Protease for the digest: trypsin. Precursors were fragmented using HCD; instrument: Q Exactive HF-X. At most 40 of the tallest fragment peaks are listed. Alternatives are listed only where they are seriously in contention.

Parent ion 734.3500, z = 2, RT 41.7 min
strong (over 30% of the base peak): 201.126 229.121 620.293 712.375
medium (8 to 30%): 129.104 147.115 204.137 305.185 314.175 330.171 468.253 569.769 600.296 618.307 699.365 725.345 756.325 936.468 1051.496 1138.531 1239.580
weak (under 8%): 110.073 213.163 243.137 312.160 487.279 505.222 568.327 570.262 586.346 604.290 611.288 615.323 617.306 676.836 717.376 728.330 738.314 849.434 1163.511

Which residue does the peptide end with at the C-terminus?
K = lysine.

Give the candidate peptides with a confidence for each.
DITSDSHPFYTGK, probability 99%

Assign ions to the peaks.
* 110.07 = immonium H
* 129.10 = y1-H2O
* 147.12 = y1
* 201.13 = a2
* 204.14 = y2
* 229.12 = b2
* 305.19 = y3
* 312.16 = b3-H2O
* 330.17 = b3
* 468.25 = y4
* 569.77 = y10²⁺
* 611.29 = y11-H2O²⁺
* 615.32 = y5
* 620.29 = y11²⁺
* 676.84 = y12²⁺
* 712.38 = y6
* 725.35 = parent-H2O²⁺
* 728.33 = a7
* 738.31 = b7-H2O
* 756.33 = b7
* 849.43 = y7
* 936.47 = y8
* 1051.50 = y9
* 1138.53 = y10
* 1163.51 = b10
* 1239.58 = y11

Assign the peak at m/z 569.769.
The ion y10²⁺ accounts for m/z 569.769: the last 10 residues (SDSHPFYTGK), charge 2+.

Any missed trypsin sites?
It has none.